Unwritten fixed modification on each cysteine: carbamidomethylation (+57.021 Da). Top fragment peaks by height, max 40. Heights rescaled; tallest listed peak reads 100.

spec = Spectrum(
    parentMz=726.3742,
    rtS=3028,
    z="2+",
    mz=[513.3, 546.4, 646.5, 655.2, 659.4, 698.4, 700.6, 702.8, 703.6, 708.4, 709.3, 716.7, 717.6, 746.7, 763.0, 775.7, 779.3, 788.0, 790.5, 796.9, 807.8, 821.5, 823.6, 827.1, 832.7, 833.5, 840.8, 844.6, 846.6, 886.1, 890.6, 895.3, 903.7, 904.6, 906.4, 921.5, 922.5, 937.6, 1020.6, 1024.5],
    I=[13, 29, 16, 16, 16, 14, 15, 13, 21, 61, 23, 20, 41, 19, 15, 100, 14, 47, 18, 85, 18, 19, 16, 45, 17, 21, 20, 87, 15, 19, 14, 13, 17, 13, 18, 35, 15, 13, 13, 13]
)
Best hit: AAMGTVMMLGQTLK
Match confidence: probable
Theoretical neutral mass: 1450.7346 Da; Mass error: -0.5 ppm; Backbone bonds with an ion: 5 of 13; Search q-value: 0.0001; Protein: Chitinase domain-containing protein 1 (CHLRE_03g200650v5, A8IXP6); Species: Chlamydomonas reinhardtii; Observed mass: 1450.734 Da; Residues the ladder does not order: A1-T5, G10-K14
Identified fragments:
mz,ion
546.4,y5
659.4,y6
790.5,y7
921.5,y8
1020.6,y9
906.4,b9
513.3,b6-H2O
717.6,parent-H2O^2
922.5,y8 iso1

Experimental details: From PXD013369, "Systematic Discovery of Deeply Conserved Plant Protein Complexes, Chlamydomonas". The sample derives from Chlamydomonas reinhardtii. Native lysis (liquid N2 grinding, freeze-thaw, NP40 buffer, sonication) or CelLytic PN nuclear extraction; SEC (BioSep-SEC-s4000) or mixed-bed ion exchange (PolyWAX-PolyWAX-PolyCAT); trypsin digestion (SP3 or in solution); C18 desalting; 75 min topspeed CID LC-MS/MS on Orbitrap Fusion or Fusion Lumos. Recorded for this sample: run type: fraction series; material: whole cells; fraction: 50. The peptides result from digestion with trypsin. Fragment ions were generated by CID. Expect fragment mass errors of up to 0.5 m/z.